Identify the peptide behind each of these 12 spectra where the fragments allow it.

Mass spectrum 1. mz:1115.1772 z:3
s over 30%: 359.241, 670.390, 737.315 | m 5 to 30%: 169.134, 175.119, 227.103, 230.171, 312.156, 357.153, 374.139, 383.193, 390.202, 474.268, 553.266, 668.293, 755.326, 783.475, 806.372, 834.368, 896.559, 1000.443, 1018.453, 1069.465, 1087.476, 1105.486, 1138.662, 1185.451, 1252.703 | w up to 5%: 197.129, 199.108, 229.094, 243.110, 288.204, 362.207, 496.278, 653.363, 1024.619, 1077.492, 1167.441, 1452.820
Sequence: (+229.16)-C(+57.02)YDSPPSS(+79.97)PEM(+15.99)NNSSINNQLLPVDAIR
P(correct): 35%
Also possible: (+229.16)-C(+57.02)YDS(+79.97)PPSSPEM(+15.99)NNSSINNQLLPVDAIR, probability 30%; (+229.16)-C(+57.02)YDSPPS(+79.97)SPEM(+15.99)NNSSINNQLLPVDAIR, probability 30%
Measured neutral mass: 3342.510 Da
Labelled peaks for the leading candidate:
m/z 169.13: int. PV-CO
m/z 175.12: y1
m/z 197.13: int. PV
m/z 199.11: int. PE-CO
m/z 227.10: int. PE
m/z 229.09: int. NN
m/z 230.17: tag ion
m/z 243.11: int. NQ
m/z 288.20: y2
m/z 312.16: int. PVD
m/z 357.15: int. NNQ
m/z 359.24: y3
m/z 362.21: a1
m/z 374.14: int. PEM(+15.99)
m/z 383.19: int. PVDA
m/z 390.20: b1
m/z 474.27: y4
m/z 496.28: int. PVDAI
m/z 553.27: b2
m/z 653.36: y6-NH3
m/z 668.29: b3
m/z 670.39: y6
m/z 737.32: b4-H2O
m/z 755.33: b4
m/z 783.48: y7
m/z 834.37: b5-H2O
m/z 896.56: y8
m/z 1018.45: b7-H2O
m/z 1024.62: y9
m/z 1105.49: b8-H3PO4
m/z 1138.66: y10
m/z 1185.45: b8-H2O
m/z 1252.70: y11
m/z 1452.82: y13

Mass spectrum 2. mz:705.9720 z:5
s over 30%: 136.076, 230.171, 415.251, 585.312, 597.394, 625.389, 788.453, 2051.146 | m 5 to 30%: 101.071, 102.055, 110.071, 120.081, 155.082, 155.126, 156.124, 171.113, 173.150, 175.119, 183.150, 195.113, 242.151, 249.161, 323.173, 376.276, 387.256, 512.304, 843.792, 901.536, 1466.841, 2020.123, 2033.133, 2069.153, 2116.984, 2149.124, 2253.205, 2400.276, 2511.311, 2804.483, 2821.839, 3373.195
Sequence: (+229.16)-GQPIYIQFSNHK(+229.16)ELK(+229.16)TDSS(+79.97)PNQAR
P(correct): 50%
Also possible: (+229.16)-GQPIYIQFS(+79.97)NHK(+229.16)ELK(+229.16)TDSSPNQAR, probability 20%; (+229.16)-GQPIYIQFSNHK(+229.16)ELK(+229.16)TDS(+79.97)SPNQAR, probability 10%; (+229.16)-GQPIYIQFSNHK(+229.16)ELK(+229.16)T(+79.97)DSSPNQAR, probability 5%
Measured neutral mass: 3524.824 Da
Labelled peaks for the leading candidate:
m/z 101.07: imm. Q
m/z 102.06: imm. E
m/z 110.07: imm. H
m/z 120.08: imm. F
m/z 136.08: imm. Y
m/z 175.12: y1
m/z 230.17: tag ion
m/z 242.15: int. IQ
m/z 387.26: a2
m/z 415.25: b2
m/z 512.30: b3
m/z 585.31: y5
m/z 597.39: a4
m/z 625.39: b4
m/z 788.45: b5
m/z 901.54: b6
m/z 2051.15: y14-H3PO4
m/z 2149.12: y14

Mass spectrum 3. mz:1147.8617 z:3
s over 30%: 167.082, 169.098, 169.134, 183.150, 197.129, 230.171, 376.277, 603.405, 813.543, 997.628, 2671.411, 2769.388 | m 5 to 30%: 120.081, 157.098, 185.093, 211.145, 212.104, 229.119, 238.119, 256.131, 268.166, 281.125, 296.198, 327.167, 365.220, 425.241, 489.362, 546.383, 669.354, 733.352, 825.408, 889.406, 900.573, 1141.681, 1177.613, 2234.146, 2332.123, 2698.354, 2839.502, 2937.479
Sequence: (+229.16)-M(+15.99)QNNSS(+79.97)PSIS(+79.97)PNTSFTSDGSPSPLGGIK(+229.16)
P(correct): 35%
Also possible: (+229.16)-M(+15.99)QNNS(+79.97)SPSIS(+79.97)PNTSFTSDGSPSPLGGIK(+229.16), probability 10%; (+229.16)-M(+15.99)QNNSS(+79.97)PS(+79.97)ISPNTSFTSDGSPSPLGGIK(+229.16), probability 5%; (+229.16)-M(+15.99)QNNSS(+79.97)PSISPNTSFTS(+79.97)DGSPSPLGGIK(+229.16), probability 5%; something else, probability 45%
Measured neutral mass: 3440.563 Da
Labelled peaks for the leading candidate:
m/z 120.08: imm. F
m/z 230.17: tag ion
m/z 268.17: int. PLG
m/z 376.28: y1
m/z 489.36: y2
m/z 546.38: y3
m/z 603.41: y4
m/z 669.35: b4-CH4SO
m/z 733.35: b4
m/z 813.54: y6
m/z 889.41: b6-H3PO4
m/z 900.57: y7
m/z 997.63: y8
m/z 1141.68: y10

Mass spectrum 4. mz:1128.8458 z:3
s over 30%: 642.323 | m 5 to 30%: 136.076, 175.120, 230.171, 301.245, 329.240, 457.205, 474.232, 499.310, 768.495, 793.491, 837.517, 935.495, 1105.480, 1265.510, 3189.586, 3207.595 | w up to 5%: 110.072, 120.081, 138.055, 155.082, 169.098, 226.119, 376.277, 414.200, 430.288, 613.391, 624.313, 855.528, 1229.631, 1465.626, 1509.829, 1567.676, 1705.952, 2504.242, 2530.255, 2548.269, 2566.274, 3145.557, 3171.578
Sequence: (+229.16)-VTS(+79.97)LRSPGASVSSS(+79.97)LTSLC(+57.02)SSSSDPAPSDR
P(correct): 20%
Also possible: (+229.16)-VTS(+79.97)LRSPGASVSS(+79.97)SLTSLC(+57.02)SSSSDPAPSDR, probability 20%; (+229.16)-VTS(+79.97)LRSPGASVS(+79.97)SSLTSLC(+57.02)SSSSDPAPSDR, probability 15%; (+229.16)-VTS(+79.97)LRSPGASVSSSLT(+79.97)SLC(+57.02)SSSSDPAPSDR, probability 15%; something else, probability 30%
Measured neutral mass: 3383.516 Da
Labelled peaks for the leading candidate:
m/z 155.08: int. PG
m/z 169.10: int. PA
m/z 175.12: y1
m/z 226.12: int. PGA
m/z 230.17: tag ion
m/z 301.25: a1
m/z 329.24: b1
m/z 430.29: b2
m/z 457.21: y4-NH3
m/z 474.23: y4
m/z 499.31: b3-H3PO4
m/z 624.31: y6-H2O
m/z 642.32: y6
m/z 768.50: b5-H3PO4
m/z 855.53: b6-H3PO4
m/z 935.50: b6-H2O
m/z 1105.48: y11
m/z 1265.51: y12
m/z 1465.63: y14

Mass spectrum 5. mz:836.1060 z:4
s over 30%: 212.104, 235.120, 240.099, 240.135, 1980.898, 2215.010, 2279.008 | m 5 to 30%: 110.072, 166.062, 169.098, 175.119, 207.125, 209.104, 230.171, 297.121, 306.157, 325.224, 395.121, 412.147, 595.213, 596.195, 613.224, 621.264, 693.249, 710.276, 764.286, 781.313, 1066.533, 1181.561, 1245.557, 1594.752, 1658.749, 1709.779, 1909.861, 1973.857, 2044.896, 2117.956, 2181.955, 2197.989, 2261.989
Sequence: (+42.01)-S(+79.97)QGDSNPAAIPHAAEDIQGDDRWM(+15.99)SQHNR
P(correct): 90%
Theoretical neutral mass: 3340.3953 Da | Precursor mass error: -0.1 ppm | Intensity explained: 73% | Measured neutral mass: 3340.395 Da
Labelled peaks:
m/z 110.07: imm. H
m/z 175.12: y1
m/z 240.10: b2-H3PO4
m/z 240.14: int. PAA
m/z 297.12: b3-H3PO4
m/z 306.16: int. PHA
m/z 412.15: b4-H3PO4
m/z 613.22: b6-H3PO4
m/z 621.26: int. PHAAED
m/z 710.28: b7-H3PO4
m/z 781.31: b8-H3PO4
m/z 1066.53: y8-CH4SO
m/z 1181.56: y9-CH4SO
m/z 1245.56: y9
m/z 1594.75: y13-CH4SO
m/z 1658.75: y13
m/z 1709.78: y14-CH4SO
m/z 1909.86: y16-CH4SO
m/z 1973.86: y16
m/z 1980.90: y17-CH4SO
m/z 2044.90: y17
m/z 2117.96: y18-CH4SO
m/z 2181.96: y18
m/z 2215.01: y19-CH4SO
m/z 2261.99: y19-NH3
m/z 2279.01: y19

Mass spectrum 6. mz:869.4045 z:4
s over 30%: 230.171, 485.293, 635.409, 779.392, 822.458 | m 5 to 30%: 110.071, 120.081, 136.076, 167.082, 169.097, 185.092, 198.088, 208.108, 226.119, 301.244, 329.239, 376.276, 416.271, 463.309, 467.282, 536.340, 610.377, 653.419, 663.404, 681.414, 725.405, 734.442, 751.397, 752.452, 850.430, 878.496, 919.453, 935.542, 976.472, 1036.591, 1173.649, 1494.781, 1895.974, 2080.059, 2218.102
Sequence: (+229.16)-VSS(+79.97)PVAS(+79.97)GM(+15.99)SSPSGGSTVSFSHTLPDFSK(+229.16)
P(correct): 60%
Also possible: (+229.16)-VSS(+79.97)PVASGM(+15.99)SS(+79.97)PSGGSTVSFSHTLPDFSK(+229.16), probability 30%; (+229.16)-VSS(+79.97)PVASGM(+15.99)S(+79.97)SPSGGSTVSFSHTLPDFSK(+229.16), probability 5%
Measured neutral mass: 3473.589 Da
Labelled peaks for the leading candidate:
m/z 110.07: imm. H
m/z 120.08: imm. F
m/z 167.08: int. SP-H2O
m/z 185.09: int. SP
m/z 230.17: tag ion
m/z 301.24: a1
m/z 329.24: b1
m/z 376.28: y1
m/z 416.27: b2
m/z 463.31: y2
m/z 485.29: b3-H3PO4
m/z 610.38: y3
m/z 681.41: b5-H3PO4
m/z 725.41: y4
m/z 751.40: a5
m/z 752.45: b6-H3PO4
m/z 779.39: b5
m/z 822.46: y5
m/z 850.43: b6
m/z 919.45: b7-H3PO4
m/z 935.54: y6
m/z 976.47: b8-H3PO4
m/z 1036.59: y7
m/z 1173.65: y8
m/z 1494.78: y11
m/z 1895.97: y16
m/z 2080.06: y18

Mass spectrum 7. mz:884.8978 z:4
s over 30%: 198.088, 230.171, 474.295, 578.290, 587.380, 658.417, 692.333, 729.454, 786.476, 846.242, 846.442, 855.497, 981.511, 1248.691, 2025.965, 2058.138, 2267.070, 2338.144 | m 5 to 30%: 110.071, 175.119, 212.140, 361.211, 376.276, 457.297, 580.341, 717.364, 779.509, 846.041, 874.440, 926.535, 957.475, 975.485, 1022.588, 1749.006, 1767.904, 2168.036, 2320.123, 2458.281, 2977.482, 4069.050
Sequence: (+229.16)-MLLAAGSAASGNNHRDDDTAS(+79.97)VTS(+79.97)LNSSATGR
P(correct): 45%
Also possible: (+229.16)-MLLAAGSAASGNNHRDDDT(+79.97)ASVTS(+79.97)LNSSATGR, probability 20%; (+229.16)-MLLAAGS(+79.97)AASGNNHRDDDTASVTS(+79.97)LNSSATGR, probability 10%; (+229.16)-MLLAAGSAAS(+79.97)GNNHRDDDTASVTS(+79.97)LNSSATGR, probability 5%; something else, probability 20%
Measured neutral mass: 3535.562 Da
Labelled peaks for the leading candidate:
m/z 110.07: imm. H
m/z 175.12: y1
m/z 230.17: tag ion
m/z 361.21: b1
m/z 474.30: b2
m/z 578.29: y6
m/z 587.38: b3
m/z 658.42: b4
m/z 692.33: y7
m/z 729.45: b5
m/z 786.48: b6
m/z 855.50: b7-H2O
m/z 874.44: y9-H3PO4
m/z 926.54: b8-H2O
m/z 975.49: y10-H3PO4
m/z 2025.97: b18
m/z 2267.07: b21-H3PO4

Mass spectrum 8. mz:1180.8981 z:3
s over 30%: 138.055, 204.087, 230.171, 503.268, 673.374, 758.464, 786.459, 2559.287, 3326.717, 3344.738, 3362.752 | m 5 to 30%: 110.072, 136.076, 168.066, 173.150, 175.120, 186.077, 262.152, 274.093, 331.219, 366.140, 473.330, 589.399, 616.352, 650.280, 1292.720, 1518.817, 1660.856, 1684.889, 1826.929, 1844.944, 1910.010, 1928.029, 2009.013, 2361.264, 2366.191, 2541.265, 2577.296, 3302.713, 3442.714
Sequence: (+229.16)-TGDLGIPPNPEDRS(+79.97)PS(+79.97)PEPIYNSEGK(+229.16)R
P(correct): 90%
Theoretical neutral mass: 3539.6741 Da | Precursor mass error: -0.4 ppm | Intensity explained: 46% | Measured neutral mass: 3539.672 Da
Labelled peaks:
m/z 136.08: imm. Y
m/z 175.12: y1
m/z 230.17: tag ion
m/z 331.22: b1
m/z 503.27: b3
m/z 589.40: y3
m/z 616.35: b4
m/z 650.28: int. PPNPED
m/z 673.37: b5
m/z 758.46: a6
m/z 786.46: b6
m/z 1292.72: y9
m/z 1518.82: y11
m/z 1660.86: b14-H3PO4
m/z 1684.89: y13-H3PO4

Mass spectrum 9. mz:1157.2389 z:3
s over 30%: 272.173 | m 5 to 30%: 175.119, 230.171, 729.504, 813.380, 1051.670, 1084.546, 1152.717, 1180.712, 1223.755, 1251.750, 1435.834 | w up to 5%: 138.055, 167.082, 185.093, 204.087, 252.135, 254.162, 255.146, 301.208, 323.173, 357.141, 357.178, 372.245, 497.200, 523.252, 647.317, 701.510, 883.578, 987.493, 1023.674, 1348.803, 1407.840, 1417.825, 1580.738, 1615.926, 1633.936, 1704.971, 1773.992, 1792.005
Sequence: (+229.16)-AAK(+229.16)PGPAEAPSPTASPSGDAS(+79.97)PPATAPYDPR
P(correct): 80%
Also possible: (+229.16)-AAK(+229.16)PGPAEAPSPTASPS(+79.97)GDASPPATAPYDPR, probability 15%
Measured neutral mass: 3468.695 Da
Labelled peaks for the leading candidate:
m/z 167.08: int. PS-H2O
m/z 175.12: y1
m/z 185.09: int. PS
m/z 230.17: tag ion
m/z 252.14: int. PGP
m/z 254.16: y2-H2O
m/z 255.15: y2-NH3
m/z 272.17: y2
m/z 301.21: b1
m/z 323.17: int. PGPA
m/z 357.14: int. PSGD
m/z 357.18: int. SPTA
m/z 372.25: b2
m/z 523.25: int. PGPAEA
m/z 647.32: y5
m/z 701.51: a3
m/z 729.50: b3
m/z 883.58: b5
m/z 987.49: y9
m/z 1023.67: a7
m/z 1051.67: b7
m/z 1084.55: y10
m/z 1152.72: a8
m/z 1180.71: b8
m/z 1223.76: a9
m/z 1251.75: b9
m/z 1348.80: b10
m/z 1407.84: a11
m/z 1417.83: b11-H2O
m/z 1435.83: b11
m/z 1580.74: y16-H3PO4
m/z 1615.93: b13-H2O
m/z 1633.94: b13
m/z 1704.97: b14
m/z 1773.99: b15-H2O
m/z 1792.01: b15

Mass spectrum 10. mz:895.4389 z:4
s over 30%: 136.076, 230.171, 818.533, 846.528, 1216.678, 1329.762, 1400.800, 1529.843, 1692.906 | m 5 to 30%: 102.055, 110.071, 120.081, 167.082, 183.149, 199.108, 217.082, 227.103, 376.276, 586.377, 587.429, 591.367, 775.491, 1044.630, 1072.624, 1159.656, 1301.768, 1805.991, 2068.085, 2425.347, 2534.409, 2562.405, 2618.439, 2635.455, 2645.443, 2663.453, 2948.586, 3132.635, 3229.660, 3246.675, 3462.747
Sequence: (+229.16)-K(+229.16)MGAPESGLAEYLFDK(+229.16)HTLGDS(+79.97)DNES
P(correct): 80%
Also possible: (+229.16)-K(+229.16)MGAPESGLAEYLFDK(+229.16)HT(+79.97)LGDSDNES, probability 15%
Measured neutral mass: 3577.726 Da
Labelled peaks for the leading candidate:
m/z 102.06: imm. E
m/z 110.07: imm. H
m/z 120.08: imm. F
m/z 136.08: imm. Y
m/z 199.11: int. PE-CO
m/z 217.08: y2-H2O
m/z 227.10: int. PE
m/z 230.17: tag ion
m/z 587.43: b1
m/z 775.49: b3
m/z 818.53: a4
m/z 846.53: b4
m/z 1044.63: a6
m/z 1072.62: b6
m/z 1159.66: b7
m/z 1216.68: b8
m/z 1301.77: a9
m/z 1329.76: b9
m/z 1400.80: b10
m/z 1529.84: b11
m/z 1692.91: b12
m/z 1805.99: b13
m/z 2068.09: b15
m/z 2425.35: b16
m/z 2534.41: a17
m/z 2562.41: b17
m/z 2635.46: a18
m/z 2645.44: b18-H2O
m/z 2663.45: b18
m/z 2948.59: b21
m/z 3132.64: b23-H3PO4
m/z 3246.68: b24-H3PO4

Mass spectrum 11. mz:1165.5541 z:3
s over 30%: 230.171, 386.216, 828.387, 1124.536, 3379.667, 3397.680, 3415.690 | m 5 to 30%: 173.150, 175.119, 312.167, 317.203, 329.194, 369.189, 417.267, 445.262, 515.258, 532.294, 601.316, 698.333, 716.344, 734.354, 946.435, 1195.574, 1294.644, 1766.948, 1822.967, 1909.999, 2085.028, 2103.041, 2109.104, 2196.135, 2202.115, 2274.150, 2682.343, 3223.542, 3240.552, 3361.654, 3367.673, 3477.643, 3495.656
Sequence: (+229.16)-SQSSDT(+79.97)EQQSPTSGGGK(+229.16)VAPAQPSEEGPGR
P(correct): 60%
Also possible: (+229.16)-SQSSDTEQQS(+79.97)PTSGGGK(+229.16)VAPAQPSEEGPGR, probability 30%
Measured neutral mass: 3493.640 Da
Labelled peaks for the leading candidate:
m/z 175.12: y1
m/z 230.17: tag ion
m/z 312.17: y3-NH3
m/z 317.20: b1
m/z 329.19: y3
m/z 369.19: y4-NH3
m/z 386.22: y4
m/z 417.27: a2
m/z 445.26: b2
m/z 515.26: y5
m/z 532.29: b3
m/z 601.32: b4-H2O
m/z 716.34: b5-H2O
m/z 734.35: b5
m/z 828.39: y8
m/z 946.44: b7-H3PO4
m/z 1124.54: y11
m/z 1195.57: y12
m/z 1294.64: y13
m/z 1822.97: y17
m/z 1910.00: y18
m/z 2103.04: b17-H3PO4
m/z 2202.12: b18-H3PO4

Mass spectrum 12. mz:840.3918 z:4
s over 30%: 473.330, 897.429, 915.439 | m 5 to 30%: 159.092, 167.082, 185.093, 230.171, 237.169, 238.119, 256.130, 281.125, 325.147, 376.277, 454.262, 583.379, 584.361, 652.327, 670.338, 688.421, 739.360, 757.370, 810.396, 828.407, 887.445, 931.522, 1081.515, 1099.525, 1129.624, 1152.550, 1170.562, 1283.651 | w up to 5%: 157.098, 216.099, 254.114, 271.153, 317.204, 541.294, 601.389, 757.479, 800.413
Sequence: (+229.16)-SHSESASPSALSSS(+79.97)PNNLS(+79.97)PTGWSQPK(+229.16)
P(correct): 45%
Also possible: (+229.16)-SHSESASPSALSS(+79.97)SPNNLS(+79.97)PTGWSQPK(+229.16), probability 10%; (+229.16)-SHSESASPSALS(+79.97)SS(+79.97)PNNLSPTGWSQPK(+229.16), probability 10%; (+229.16)-SHSESASPSALS(+79.97)SSPNNLS(+79.97)PTGWSQPK(+229.16), probability 10%; something else, probability 25%
Measured neutral mass: 3357.538 Da
Labelled peaks for the leading candidate:
m/z 157.10: int. SP-CO
m/z 159.09: imm. W
m/z 167.08: int. SP-H2O
m/z 185.09: int. SP
m/z 216.10: int. SQ
m/z 230.17: tag ion
m/z 237.17: y2^2
m/z 238.12: int. ASP-H2O
m/z 256.13: int. ASP
m/z 271.15: b3^2
m/z 317.20: b1
m/z 376.28: y1
m/z 454.26: b2
m/z 473.33: y2
m/z 541.29: b3
m/z 583.38: y3-H2O
m/z 584.36: y3-NH3
m/z 601.39: y3
m/z 652.33: b4-H2O
m/z 670.34: b4
m/z 688.42: y4
m/z 739.36: b5-H2O
m/z 757.37: b5
m/z 800.41: a6
m/z 810.40: b6-H2O
m/z 828.41: b6
m/z 887.45: a7
m/z 897.43: b7-H2O
m/z 915.44: b7
m/z 931.52: y6
m/z 1081.52: b9-H2O
m/z 1099.53: b9
m/z 1129.62: y8
m/z 1152.55: b10-H2O
m/z 1170.56: b10
m/z 1283.65: b11

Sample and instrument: The biological material was derived from Homo sapiens. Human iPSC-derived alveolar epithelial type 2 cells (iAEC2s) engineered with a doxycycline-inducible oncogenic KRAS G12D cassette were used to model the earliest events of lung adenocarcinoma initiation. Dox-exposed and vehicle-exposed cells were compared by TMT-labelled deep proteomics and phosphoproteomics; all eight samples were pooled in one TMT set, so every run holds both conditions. Proteins were subjected to digestion with trypsin. Acquisition instrument: Q Exactive HF-X. Fragment m/z values are singly charged equivalents where a charge could be assigned, and as recorded otherwise.